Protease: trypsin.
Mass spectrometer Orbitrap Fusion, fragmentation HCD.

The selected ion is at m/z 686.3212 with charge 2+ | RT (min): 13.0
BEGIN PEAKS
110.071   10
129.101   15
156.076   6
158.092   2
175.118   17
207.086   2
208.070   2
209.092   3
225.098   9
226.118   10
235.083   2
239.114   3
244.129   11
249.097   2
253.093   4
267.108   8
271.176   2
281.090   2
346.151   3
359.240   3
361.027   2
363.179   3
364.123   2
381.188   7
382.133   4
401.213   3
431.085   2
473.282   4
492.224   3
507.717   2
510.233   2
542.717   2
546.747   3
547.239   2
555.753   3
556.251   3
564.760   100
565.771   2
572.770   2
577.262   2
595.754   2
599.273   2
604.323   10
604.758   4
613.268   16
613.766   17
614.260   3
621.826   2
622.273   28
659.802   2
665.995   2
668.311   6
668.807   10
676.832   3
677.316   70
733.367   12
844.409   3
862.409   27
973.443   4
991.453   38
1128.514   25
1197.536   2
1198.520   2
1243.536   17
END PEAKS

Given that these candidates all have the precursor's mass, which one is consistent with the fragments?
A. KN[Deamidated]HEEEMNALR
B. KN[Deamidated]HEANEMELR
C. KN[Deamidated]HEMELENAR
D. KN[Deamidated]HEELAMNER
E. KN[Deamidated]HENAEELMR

The answer is KN[Deamidated]HEEEMNALR, option A. Matched b and y ions per candidate: 17 for A, 14 for B, 12 for C, 13 for D and 13 for E.

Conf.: 0.99
Peak annotations: 175.118 y1, 359.240 y3, 473.282 y4, 604.323 y5, 733.367 y6, 862.409 y7, 991.453 y8, 1128.514 y9, 564.760 y9++, 1243.536 y10, 622.273 y10++, 244.129 b2, 381.188 b3, 510.233 b4, 542.717 b9++, 1197.536 b10, 599.273 b10++, 158.092 y1-NH3, 271.176 y2-NH3, 844.409 y7-H2O, 973.443 y8-H2O, 555.753 y9-H2O++, 556.251 y9-NH3++, 613.268 y10-H2O++, 613.766 y10-NH3++, 226.118 b2-H2O, 363.179 b3-H2O, 492.224 b4-H2O, 677.316 precursor-H2O++, 225.098 internal N[Deamidated]H-CO, 239.114 internal HE-CO, 249.097 internal HE-H2O, 253.093 internal N[Deamidated]H, 267.108 internal HE, 364.123 internal N[Deamidated]HE-H2O, 382.133 internal N[Deamidated]HE, 110.071 imm. H